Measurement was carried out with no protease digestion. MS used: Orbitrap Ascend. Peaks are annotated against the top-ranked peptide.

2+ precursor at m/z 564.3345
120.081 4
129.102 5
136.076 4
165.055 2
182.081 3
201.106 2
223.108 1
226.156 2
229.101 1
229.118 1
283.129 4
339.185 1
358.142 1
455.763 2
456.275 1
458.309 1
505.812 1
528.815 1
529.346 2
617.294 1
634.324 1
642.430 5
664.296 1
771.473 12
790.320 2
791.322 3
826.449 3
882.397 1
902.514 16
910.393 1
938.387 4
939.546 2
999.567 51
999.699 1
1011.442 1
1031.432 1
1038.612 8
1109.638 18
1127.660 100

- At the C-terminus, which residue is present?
  Alanine [A].

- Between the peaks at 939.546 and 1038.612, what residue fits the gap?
  The peaks are 99.066 apart, matching valine (V) with residue mass 99.068.

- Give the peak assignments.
  y4	458.31
y5	529.35
y6	642.43
y7	771.47
y8	902.51
y9	999.57
b2	226.16
b8	939.55
b9	1038.61
b3-H2O	339.19
precursor	1127.66
int PME	358.14

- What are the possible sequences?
  KPMEIARIVA
Assignment confidence: almost certain, 99%
Other contenders: none found

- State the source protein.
  Signal transducer and activator of transcription 3 (STAT3, P40763), residues 97 to 106.

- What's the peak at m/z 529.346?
  m/z 529.346 is due to y5, that is, the last 5 residues (ARIVA), charge 1+.